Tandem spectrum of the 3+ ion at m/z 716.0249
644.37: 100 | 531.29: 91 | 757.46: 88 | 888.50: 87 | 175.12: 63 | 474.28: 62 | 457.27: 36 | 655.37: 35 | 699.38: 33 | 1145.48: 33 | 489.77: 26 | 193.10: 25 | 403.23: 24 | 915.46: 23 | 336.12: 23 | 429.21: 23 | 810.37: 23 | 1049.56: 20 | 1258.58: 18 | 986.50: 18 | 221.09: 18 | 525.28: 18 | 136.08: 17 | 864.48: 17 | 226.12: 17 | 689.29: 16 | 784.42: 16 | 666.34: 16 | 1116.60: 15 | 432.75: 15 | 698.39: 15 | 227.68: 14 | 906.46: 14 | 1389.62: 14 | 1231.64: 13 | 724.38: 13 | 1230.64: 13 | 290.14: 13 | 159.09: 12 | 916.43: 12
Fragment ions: [(136.08, "Y immonium"), (175.12, "y1"), (193.10, "a2"), (221.09, "b2"), (226.12, "int(PQ)"), (290.14, "y2"), (336.12, "b3"), (403.23, "y3"), (531.29, "y4"), (644.37, "y5"), (689.29, "b6"), (757.46, "y6"), (784.42, "y13-H2O^2"), (888.50, "y7"), (1116.60, "y9"), (1145.48, "b10"), (1230.64, "y10"), (1231.64, "y10 iso1"), (1258.58, "b11"), (1389.62, "b12")]
ID: GYDPQQNLNDLMLLQLDR - 99%
Formula: C92H148N26O31S
Theoretical neutral mass: 2145.0525 Da
Precursor error: +0.2 ppm
Explained intensity: 61%
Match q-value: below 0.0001
From protein: Azurocidin (AZU1, P20160)
Organism: Homo sapiens
Neutral mass: 2145.053 Da
Specificity: one end was not made by the enzyme
Residues the ladder does not order: G1-Y2, P4-Q6, N7-L8

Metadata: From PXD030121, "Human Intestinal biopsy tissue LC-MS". The analysed material came from Homo sapiens. The sample: material: colon biopsy tissue; clinical group: severe ulcerative colitis; treatment: none (no infliximab history). The proteins underwent trypsin digestion. MS2 spectra: HCD, acquired on Orbitrap Exploris 480.